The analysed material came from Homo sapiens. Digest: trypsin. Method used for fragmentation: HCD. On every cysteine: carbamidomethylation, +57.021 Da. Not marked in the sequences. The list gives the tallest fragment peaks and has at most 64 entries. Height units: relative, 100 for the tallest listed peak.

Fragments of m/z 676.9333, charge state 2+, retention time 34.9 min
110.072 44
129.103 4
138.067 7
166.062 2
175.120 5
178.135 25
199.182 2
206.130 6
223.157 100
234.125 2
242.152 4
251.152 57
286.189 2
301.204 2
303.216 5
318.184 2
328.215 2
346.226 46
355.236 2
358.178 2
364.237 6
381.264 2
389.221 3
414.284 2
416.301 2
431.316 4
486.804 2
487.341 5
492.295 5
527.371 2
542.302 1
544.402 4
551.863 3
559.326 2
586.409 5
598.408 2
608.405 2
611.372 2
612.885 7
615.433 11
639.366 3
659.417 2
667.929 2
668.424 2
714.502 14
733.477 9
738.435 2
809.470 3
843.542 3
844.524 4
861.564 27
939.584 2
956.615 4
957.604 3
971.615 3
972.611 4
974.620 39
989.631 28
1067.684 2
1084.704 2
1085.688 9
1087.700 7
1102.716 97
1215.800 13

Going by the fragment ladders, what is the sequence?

With a charge of 2+, the precursor at m/z 676.9333 amounts to 1351.852 Da as a neutral molecule.

y series, reading in from the C-terminus, initial value water plus a proton (19.018):
y2 303.216: +284.198 = a gap consistent with K + R
y3 431.316: +128.100 = K
y4 544.402: +113.086 = L/I
y5 615.433: +71.031 = A
y6 714.502: +99.069 = V
y7 861.564: +147.062 = F
y8 989.631: +128.067 = Q
y9 1102.716: +113.085 = L/I
y10 1215.800: +113.084 = L/I
Remainder from the last y ion to MH+: 137.06 = H

Beginning at a proton (1.007), read the b ions from the N-terminus:
b2 251.152: +250.145 = a gap consistent with H + L/I
b3 364.237: +113.085 = L/I
b4 492.295: +128.058 = Q
b5 639.366: +147.071 = F
b6 738.435: +99.069 = V
b7 809.470: +71.035 = A

That gives HLLQFVALK[gap 284.198]; these steps do not settle the rest. I and L are not distinguished.

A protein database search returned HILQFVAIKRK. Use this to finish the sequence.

284.198: RK, 284.196 by calculation
Whole peptide: calculated 1351.845 Da, measured 1351.852.

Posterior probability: 0.99
Identified fragments: 303.216 [y(2)]; 431.316 [y(3)]; 544.402 [y(4)]; 615.433 [y(5)]; 714.502 [y(6)]; 861.564 [y(7)]; 989.631 [y(8)]; 1102.716 [y(9)]; 551.863 [y(9)++]; 1215.800 [y(10)]; 608.405 [y(10)++]; 251.152 [b(2)]; 364.237 [b(3)]; 492.295 [b(4)]; 639.366 [b(5)]; 738.435 [b(6)]; 809.470 [b(7)]; 129.103 [y(1)-H2O]; 286.189 [y(2)-NH3]; 414.284 [y(3)-NH3]; 527.371 [y(4)-NH3]; 598.408 [y(5)-NH3]; 972.611 [y(8)-NH3]; 486.804 [y(8)-NH3++]; 1085.688 [y(9)-NH3]; 346.226 [b(3)-H2O]; 223.157 [a(2)]; 611.372 [a(5)]; 667.929 [prec-H2O++]; 668.424 [prec-NH3++]; 242.152 [int(LQ)]; 318.184 [int(FVA)]; 355.236 [int(ILQ)]; 389.221 [int(LQF)]; 110.072 [immonium H]